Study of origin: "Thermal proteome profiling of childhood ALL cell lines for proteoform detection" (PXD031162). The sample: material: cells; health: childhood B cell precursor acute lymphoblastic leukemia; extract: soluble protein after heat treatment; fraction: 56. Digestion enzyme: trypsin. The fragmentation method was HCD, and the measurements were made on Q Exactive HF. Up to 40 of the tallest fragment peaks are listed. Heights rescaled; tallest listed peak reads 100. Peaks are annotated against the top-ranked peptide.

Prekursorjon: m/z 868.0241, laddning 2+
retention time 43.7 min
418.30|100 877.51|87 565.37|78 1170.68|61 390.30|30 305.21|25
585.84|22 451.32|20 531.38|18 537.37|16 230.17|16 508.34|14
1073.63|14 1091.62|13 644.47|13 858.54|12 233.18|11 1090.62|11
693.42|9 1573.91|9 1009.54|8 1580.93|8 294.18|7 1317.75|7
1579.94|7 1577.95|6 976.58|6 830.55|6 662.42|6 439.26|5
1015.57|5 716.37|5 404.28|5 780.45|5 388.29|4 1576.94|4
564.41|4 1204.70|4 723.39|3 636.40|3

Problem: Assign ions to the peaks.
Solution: 418.30 (b1); 877.51 (y6); 565.37 (b2); 1170.68 (y9); 390.30 (a1); 305.21 (intact tag); 585.84 (y9 2+); 451.32 (y1); 537.37 (a2); 508.34 (y2); 1073.63 (y8); 858.54 (b5); 693.42 (y4); 294.18 (int PPV); 1317.75 (y10); 976.58 (y7); 830.55 (a5); 662.42 (b3); 439.26 (y6 2+); 780.45 (y5); 636.40 (y3)

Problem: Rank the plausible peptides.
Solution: [TMTpro]-LFPPVPSGQGK[TMTpro] [high, 99%]

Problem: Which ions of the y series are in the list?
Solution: y1, y2, y3, y4, y5, y6, y7, y8, y9 and y10.

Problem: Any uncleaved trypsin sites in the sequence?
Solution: Zero missed sites.